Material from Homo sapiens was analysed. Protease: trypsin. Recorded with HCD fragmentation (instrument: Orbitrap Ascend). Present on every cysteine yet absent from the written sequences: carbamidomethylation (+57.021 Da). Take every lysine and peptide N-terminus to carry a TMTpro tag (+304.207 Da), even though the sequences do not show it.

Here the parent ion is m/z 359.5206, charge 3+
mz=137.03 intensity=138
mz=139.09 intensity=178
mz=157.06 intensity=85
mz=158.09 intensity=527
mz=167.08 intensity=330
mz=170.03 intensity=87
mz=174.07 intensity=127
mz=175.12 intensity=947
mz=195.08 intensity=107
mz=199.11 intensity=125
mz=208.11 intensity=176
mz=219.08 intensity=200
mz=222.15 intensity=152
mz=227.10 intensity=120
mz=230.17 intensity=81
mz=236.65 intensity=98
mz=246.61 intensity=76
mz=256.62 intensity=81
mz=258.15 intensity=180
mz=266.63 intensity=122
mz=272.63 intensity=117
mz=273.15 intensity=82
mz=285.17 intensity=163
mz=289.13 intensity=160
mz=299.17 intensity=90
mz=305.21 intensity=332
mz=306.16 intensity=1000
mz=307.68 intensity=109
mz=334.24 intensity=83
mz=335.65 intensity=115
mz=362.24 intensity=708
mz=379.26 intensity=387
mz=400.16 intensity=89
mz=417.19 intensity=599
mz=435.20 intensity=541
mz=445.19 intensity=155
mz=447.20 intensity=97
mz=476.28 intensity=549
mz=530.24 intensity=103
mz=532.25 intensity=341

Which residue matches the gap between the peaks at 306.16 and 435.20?
It works out to 129.04, which fits glutamate (E) (residue mass 129.04).

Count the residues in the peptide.
Length: 7 residues.

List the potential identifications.
GNS[-18.0106]PEMR (90%)

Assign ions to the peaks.
139.09: internal S[-18.0106]P-CO
158.09: y1-NH3
167.08: internal S[-18.0106]P
175.12: y1
199.11: internal PE-CO
227.10: internal PE
266.63: y4(2+)
289.13: y2-NH3
305.21: whole tag
306.16: y2
334.24: a1
362.24: b1
417.19: y3-H2O
435.20: y3
476.28: b2
532.25: y4

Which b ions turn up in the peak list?
b1 and b2.